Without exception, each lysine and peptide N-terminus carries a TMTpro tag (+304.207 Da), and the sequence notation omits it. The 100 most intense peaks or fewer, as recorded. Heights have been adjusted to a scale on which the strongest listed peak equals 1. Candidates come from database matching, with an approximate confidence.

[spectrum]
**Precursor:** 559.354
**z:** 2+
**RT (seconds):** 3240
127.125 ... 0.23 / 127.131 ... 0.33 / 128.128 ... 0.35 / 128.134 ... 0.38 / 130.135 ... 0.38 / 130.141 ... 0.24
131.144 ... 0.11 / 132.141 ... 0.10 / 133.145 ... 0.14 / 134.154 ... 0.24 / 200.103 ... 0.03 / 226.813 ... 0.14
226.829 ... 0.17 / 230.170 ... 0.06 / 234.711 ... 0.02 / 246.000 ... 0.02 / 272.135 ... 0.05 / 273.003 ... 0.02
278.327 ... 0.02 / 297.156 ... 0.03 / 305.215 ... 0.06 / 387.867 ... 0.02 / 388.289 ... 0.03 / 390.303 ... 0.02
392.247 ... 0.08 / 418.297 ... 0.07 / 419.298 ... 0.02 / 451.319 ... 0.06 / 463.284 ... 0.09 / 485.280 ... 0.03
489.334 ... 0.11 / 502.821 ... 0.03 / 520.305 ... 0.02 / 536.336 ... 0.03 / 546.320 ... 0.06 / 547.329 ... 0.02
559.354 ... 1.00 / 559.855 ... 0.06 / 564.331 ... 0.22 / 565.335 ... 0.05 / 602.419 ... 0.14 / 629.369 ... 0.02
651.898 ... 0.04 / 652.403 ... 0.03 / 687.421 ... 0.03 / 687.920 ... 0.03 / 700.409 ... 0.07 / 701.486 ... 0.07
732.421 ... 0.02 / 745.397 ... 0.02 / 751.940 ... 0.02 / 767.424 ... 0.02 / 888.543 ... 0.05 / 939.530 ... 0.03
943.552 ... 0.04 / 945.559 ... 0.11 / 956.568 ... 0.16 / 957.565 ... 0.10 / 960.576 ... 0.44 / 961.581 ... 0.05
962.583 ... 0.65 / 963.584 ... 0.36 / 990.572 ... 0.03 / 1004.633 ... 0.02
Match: LAIVQNR, probability 90%
Calculated monoisotopic mass: 1116.6940 Da; Share of listed intensity explained: 55%; Cleavages seen: 4 of 6; Protein match: Lipoprotein (Bd2382, Q6MKK6); Position in protein: 582-588; Organism: Bdellovibrio bacteriovorus; Neutral mass: 1116.693 Da
What each peak is: 127.125: tag reporter | 127.131: tag reporter | 128.128: tag reporter | 128.134: tag reporter | 130.135: tag reporter | 130.141: tag reporter | 131.144: tag reporter | 132.141: tag reporter | 133.145: tag reporter | 134.154: tag reporter | 272.135: y(2)-NH3+ | 305.215: intact tag | 390.303: a(1)+ | 418.297: b(1)+ | 419.298: b(1)+ isotope | 489.334: b(2)+ | 559.354: precursor++ | 559.855: precursor++ isotope | 602.419: b(3)+ | 629.369: y(5)+ | 700.409: y(6)+ | 701.486: b(4)+

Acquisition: This sample is of Bdellovibrio bacteriovorus HD100 origin. Proteins were digested with trypsin. Mass spectrometer: Orbitrap Fusion Lumos.